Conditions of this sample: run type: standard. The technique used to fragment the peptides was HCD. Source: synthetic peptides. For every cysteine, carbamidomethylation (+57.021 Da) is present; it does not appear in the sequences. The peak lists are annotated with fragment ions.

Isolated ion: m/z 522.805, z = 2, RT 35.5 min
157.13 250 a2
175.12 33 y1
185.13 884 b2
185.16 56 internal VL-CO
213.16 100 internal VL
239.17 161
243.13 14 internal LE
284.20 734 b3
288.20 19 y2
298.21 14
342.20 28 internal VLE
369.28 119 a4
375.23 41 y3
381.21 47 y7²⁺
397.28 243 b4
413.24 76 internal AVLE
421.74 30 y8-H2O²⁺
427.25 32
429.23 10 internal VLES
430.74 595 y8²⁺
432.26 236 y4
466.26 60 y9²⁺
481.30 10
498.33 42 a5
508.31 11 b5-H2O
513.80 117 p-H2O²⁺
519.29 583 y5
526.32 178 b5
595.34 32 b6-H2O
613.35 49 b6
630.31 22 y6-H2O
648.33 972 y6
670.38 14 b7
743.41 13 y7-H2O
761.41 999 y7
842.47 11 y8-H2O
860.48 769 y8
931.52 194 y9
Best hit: IAVLESGSLR
Assignment confidence: 99%
Modifications: none
Calculated mass: 1043.5975 Da
Intensity explained: 97%
Bonds covered: 9 of 9
Measured neutral mass: 1043.595 Da
Residues whose order the peaks leave open: none